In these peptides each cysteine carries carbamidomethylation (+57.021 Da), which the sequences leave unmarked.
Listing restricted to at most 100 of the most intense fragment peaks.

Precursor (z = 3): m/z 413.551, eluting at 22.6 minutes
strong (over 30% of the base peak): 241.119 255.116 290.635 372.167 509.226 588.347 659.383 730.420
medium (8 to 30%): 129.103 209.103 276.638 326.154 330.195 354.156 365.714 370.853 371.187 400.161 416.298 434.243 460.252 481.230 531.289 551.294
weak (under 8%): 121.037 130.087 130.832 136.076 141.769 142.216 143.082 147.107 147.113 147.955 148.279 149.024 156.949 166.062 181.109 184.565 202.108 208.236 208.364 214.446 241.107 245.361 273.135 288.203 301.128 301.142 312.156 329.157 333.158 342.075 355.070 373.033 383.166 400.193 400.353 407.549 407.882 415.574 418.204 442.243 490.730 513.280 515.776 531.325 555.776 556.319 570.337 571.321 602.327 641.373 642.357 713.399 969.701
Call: HAYHAAGDRIK, 99%
Modifications: none
Elemental formula: C54H83N19O15
Ion assignments:
129.103: y1-H2O
130.087: y1-NH3
136.076: imm(Y)
143.082: AA internal
147.113: y1
181.109: a2
209.103: b2
255.116: b4^2+
273.135: YH-CO internal
290.635: b5^2+
301.128: YH internal
326.154: b6^2+
329.157: GDR internal
330.195: y6^2+
354.156: b3-H2O
365.714: y7^2+
372.167: b3
400.193: AGDR internal
407.549: parent-H2O^3+
416.298: y3
434.243: y8^2+
442.243: GDRI internal
481.230: a4
509.226: b4
515.776: y9^2+
531.325: y4
551.294: y10^2+
570.337: y5-H2O
571.321: y5-NH3
588.347: y5
641.373: y6-H2O
642.357: y6-NH3
659.383: y6
713.399: y7-NH3
730.420: y7

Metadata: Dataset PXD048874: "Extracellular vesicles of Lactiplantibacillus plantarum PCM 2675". Recorded for this sample: organism: Lactiplantibacillus plantarum; strain: PCM 2675; material: extracellular vesicles; medium: MRS agar. Proteins were proteolysed with trypsin. MS instrument: Q Exactive HF.